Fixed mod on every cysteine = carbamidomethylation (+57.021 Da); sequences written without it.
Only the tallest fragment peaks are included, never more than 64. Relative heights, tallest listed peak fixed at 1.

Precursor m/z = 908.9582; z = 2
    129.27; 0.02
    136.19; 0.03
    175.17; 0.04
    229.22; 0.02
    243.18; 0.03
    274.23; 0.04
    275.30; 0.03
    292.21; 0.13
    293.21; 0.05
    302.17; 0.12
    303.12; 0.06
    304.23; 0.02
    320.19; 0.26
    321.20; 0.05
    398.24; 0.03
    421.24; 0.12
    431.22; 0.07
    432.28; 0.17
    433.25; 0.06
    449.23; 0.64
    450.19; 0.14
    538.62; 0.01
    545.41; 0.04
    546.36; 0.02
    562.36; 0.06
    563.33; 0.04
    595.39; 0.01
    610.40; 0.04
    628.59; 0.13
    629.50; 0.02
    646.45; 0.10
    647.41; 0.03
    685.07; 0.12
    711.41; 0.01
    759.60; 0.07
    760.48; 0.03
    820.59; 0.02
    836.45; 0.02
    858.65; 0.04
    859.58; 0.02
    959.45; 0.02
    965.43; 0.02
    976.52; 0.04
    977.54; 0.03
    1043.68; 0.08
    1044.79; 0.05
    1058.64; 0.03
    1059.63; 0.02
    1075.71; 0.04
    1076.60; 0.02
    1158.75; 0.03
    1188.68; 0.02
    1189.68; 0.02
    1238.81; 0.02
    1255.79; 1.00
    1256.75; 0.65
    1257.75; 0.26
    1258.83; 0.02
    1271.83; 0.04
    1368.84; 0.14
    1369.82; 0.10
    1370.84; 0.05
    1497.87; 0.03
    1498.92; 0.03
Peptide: (ac)-NYELPDGQVITIGAER
Assignment confidence: highly likely, 85%
Runners-up: other (less likely, 15%)
Chemical formula: C79H125N21O28 | Theoretical neutral mass: 1815.9003 Da | Mass error: +0.9 ppm | Matched intensity: 81% | Bonds covered: 11 of 15 | Observed mass: 1815.902 Da
Labelled peaks: 1255.79: y12, 1256.75: y12 M+1, 449.23: b3, 320.19: b2, 432.28: y4, 1368.84: y13, 450.19: b3 M+1, 292.21: a2, 628.59: y12²⁺, 421.24: a3, 302.17: b2-H2O, 685.07: y13²⁺, 1369.82: y13 M+1, 646.45: y6, 1043.68: y10, 431.22: b3-H2O, 759.60: y7, 562.36: b4, 433.25: y4 M+1, 1044.79: y10 M+1, 858.65: y8, 175.17: y1, 136.19: imm(Y), 1497.87: y14, 1158.75: y11, 647.41: y6 M+1, 760.48: y7 M+1, 1058.64: b9, 1498.92: y14 M+1, 304.23: y2, 1238.81: y12-NH3, 859.58: y8 M+1, 959.45: b8, 1059.63: b9 M+1

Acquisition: Sample from Arabidopsis thaliana. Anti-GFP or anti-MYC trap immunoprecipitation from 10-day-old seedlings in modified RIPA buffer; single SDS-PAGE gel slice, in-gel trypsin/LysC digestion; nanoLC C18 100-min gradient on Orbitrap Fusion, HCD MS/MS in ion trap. The sample: material: seedlings; time: 10 days old. Proteolysis was carried out with trypsin. The mass spectrometer used for acquisition was Orbitrap Fusion. Expect fragment mass errors of up to 0.5 m/z.